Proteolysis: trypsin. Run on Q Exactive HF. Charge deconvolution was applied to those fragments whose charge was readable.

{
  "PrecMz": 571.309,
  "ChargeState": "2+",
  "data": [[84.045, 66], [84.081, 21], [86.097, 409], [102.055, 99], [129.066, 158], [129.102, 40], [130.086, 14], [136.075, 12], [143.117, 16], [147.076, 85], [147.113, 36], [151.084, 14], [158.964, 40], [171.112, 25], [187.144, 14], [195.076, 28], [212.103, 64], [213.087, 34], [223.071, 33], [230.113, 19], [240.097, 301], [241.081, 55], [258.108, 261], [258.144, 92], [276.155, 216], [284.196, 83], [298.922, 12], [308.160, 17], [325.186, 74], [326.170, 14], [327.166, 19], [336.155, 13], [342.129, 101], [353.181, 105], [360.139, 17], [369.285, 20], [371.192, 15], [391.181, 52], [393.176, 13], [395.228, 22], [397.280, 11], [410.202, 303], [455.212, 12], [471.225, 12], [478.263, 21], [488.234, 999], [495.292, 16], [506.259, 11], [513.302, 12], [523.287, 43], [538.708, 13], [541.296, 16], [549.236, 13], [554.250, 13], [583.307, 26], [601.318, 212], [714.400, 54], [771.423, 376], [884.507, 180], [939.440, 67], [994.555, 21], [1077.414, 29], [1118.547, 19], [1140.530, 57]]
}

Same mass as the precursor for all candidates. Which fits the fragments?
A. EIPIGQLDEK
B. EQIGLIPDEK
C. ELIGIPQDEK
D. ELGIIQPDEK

Result: B, EQIGLIPDEK. Ion matches (b and y): 3 for A, 11 for B, 3 for C and 4 for D.

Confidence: almost certain
Fragment ions:
y1 +K 147.113
y2 +E 276.155
y3 +D 391.181
y4 +P 488.234
y5 +I 601.318
y6 +L 714.400
y7 +G 771.423
y8 +I 884.507
b2 +EQ 258.108
b3 +I 371.192
b5 +GL 541.296
y1-H2O 129.102
y1-NH3 130.086
y2-H2O 258.144
y5-H2O 583.307
y9-H2O 994.555
b2-H2O 240.097
b2-NH3 241.081
b3-H2O 353.181
b4-H2O 410.202
b5-H2O 523.287
a1 102.055
a2 230.113
a5 513.302
internal-IG-CO 143.117
internal-IG 171.112
internal-PD 213.087
internal-IGL 284.196
internal-IPD 326.170
internal-PDE 342.129
internal-IGLI 397.280
internal-IPDE 455.212
imm(E-H2O) 84.045
imm(K-NH3) 84.081
imm(L/I) 86.097